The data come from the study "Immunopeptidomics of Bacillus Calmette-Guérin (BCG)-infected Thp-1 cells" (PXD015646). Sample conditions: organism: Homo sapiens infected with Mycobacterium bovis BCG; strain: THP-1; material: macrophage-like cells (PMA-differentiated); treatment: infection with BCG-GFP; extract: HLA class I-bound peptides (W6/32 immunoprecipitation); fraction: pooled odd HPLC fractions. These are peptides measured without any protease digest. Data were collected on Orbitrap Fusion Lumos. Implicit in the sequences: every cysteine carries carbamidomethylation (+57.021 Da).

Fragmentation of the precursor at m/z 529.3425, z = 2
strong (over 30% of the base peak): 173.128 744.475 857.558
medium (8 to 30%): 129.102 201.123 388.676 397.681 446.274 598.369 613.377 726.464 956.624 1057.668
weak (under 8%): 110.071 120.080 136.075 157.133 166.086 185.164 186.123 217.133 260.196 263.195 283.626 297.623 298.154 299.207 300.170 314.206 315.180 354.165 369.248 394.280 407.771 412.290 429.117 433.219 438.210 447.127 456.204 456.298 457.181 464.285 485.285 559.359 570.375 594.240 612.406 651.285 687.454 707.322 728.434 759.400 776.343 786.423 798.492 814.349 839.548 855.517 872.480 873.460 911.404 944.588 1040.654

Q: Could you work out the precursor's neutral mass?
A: 1056.670 Da, calculated as (m/z − 1.00728) × 2.

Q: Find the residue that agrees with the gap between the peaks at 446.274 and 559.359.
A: Difference 113.085, in line with leucine or isoleucine (L/I) (residue mass 113.084).

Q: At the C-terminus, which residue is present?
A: Leucine or isoleucine, written L/I.

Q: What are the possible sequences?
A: TVLGKIWKL
Posterior probability: 99%

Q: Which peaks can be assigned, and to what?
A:
* 260.196 = y2
* 446.274 = y3
* 559.359 = y4
* 687.454 = y5
* 744.475 = y6
* 857.558 = y7
* 956.624 = y8
* 201.123 = b2
* 314.206 = b3
* 612.406 = b6
* 798.492 = b7
* 173.128 = a2
* 1057.668 = p
* 186.123 = internal-GK
* 299.207 = internal-LGK
* 300.170 = internal-IW
* 315.180 = internal-WK
* 412.290 = internal-LGKI
* 485.285 = internal-GKIW

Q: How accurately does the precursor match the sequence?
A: The error is +0.8 ppm, given a calculated m/z of 529.3421.

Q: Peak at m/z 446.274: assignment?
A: m/z 446.274 is labelled y3, which refers to the last 3 residues (WKL), charge 1+.